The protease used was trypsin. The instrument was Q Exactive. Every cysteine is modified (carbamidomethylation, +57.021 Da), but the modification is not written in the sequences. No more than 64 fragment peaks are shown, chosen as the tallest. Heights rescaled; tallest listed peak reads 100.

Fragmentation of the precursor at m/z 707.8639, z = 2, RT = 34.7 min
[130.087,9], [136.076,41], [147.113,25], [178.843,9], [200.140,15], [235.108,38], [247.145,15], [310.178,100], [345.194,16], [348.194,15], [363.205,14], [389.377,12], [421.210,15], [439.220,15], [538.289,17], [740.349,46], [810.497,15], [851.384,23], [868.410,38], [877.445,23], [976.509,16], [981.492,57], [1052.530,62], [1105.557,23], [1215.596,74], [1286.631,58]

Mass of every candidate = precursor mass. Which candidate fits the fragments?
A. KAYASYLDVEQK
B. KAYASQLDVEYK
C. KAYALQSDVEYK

Option C.

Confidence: firm, 99%
Matched peaks: 147.113 is y1, 310.178 is y2, 439.220 is y3, 538.289 is y4, 740.349 is y6, 868.410 is y7, 981.492 is y8, 1052.530 is y9, 1215.596 is y10, 1286.631 is y11, 200.140 is b2, 363.205 is b3, 877.445 is b8, 976.509 is b9, 1105.557 is b10, 130.087 is y1-NH3, 421.210 is y3-H2O, 851.384 is y7-NH3, 345.194 is b3-H2O, 235.108 is AY internal, 348.194 is YAL internal, 136.076 is Imm-Y